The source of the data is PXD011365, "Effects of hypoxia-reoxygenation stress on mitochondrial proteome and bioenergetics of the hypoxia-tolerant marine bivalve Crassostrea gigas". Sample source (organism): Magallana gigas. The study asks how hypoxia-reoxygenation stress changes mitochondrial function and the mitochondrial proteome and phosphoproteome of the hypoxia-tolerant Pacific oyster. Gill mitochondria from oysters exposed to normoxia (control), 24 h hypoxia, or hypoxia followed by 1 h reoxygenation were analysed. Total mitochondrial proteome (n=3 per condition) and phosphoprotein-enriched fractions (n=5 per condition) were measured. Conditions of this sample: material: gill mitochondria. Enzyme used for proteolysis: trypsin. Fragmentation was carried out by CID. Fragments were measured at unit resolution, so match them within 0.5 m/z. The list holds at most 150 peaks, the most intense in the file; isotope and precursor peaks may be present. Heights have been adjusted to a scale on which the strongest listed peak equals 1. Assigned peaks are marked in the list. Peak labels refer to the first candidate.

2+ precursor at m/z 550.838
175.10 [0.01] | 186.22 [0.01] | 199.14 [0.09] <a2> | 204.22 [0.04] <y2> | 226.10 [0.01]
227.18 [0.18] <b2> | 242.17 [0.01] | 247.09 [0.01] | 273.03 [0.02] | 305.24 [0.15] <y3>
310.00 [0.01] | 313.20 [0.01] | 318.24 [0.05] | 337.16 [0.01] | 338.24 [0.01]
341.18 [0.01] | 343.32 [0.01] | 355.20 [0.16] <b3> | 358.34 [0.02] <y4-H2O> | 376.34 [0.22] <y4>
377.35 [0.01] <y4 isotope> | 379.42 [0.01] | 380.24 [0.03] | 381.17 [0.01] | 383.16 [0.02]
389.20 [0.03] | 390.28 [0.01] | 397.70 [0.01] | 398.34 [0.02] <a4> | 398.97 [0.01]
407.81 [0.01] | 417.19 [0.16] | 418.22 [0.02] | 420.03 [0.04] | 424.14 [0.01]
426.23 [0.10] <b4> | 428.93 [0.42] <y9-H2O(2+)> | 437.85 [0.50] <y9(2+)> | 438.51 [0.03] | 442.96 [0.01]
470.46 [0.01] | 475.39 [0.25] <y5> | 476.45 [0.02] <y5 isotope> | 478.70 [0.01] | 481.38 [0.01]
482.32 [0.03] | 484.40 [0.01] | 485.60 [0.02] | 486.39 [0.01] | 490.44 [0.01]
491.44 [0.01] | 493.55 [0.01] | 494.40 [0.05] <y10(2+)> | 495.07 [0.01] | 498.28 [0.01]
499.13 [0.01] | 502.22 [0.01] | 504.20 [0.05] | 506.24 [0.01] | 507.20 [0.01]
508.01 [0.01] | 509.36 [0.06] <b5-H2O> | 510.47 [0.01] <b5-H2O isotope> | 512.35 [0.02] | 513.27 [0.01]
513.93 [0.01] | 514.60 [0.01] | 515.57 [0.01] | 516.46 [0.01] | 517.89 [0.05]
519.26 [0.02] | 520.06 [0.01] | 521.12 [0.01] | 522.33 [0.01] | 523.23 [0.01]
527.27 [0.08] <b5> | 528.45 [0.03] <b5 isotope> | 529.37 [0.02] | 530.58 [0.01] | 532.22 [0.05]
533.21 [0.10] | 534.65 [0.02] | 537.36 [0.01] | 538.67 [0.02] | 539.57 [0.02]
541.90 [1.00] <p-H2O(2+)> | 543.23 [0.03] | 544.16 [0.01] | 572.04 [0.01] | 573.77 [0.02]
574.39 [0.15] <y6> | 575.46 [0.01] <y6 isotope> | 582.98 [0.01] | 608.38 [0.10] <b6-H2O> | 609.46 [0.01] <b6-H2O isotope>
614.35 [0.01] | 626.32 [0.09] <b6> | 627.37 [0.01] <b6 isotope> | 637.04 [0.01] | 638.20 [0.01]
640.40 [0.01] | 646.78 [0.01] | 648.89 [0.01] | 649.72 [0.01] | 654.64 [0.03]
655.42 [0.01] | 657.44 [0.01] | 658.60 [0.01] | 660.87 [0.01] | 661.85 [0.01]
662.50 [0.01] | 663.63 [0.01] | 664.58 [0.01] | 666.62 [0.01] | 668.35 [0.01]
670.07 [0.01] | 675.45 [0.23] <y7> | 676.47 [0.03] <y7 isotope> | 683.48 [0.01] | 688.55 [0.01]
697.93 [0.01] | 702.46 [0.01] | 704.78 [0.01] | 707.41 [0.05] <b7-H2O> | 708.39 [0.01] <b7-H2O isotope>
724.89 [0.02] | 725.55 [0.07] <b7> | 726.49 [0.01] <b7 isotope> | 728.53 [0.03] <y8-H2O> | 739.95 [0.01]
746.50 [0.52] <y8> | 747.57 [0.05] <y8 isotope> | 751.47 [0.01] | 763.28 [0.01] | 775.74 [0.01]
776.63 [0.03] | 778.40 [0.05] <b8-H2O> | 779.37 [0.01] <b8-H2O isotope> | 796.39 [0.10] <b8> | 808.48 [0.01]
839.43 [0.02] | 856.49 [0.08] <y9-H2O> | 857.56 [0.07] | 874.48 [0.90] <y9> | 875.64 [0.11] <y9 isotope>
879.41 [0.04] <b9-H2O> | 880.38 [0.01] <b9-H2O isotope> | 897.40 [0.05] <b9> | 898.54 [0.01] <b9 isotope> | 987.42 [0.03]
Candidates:
  ILQATVVATGK, probability 99%
Modified residues: none
Calculated monoisotopic mass: 1099.6601 Da
Intensity explained: 78%
Bonds covered: 9 of 10
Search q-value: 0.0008
Stretches of unproven order: G10-K11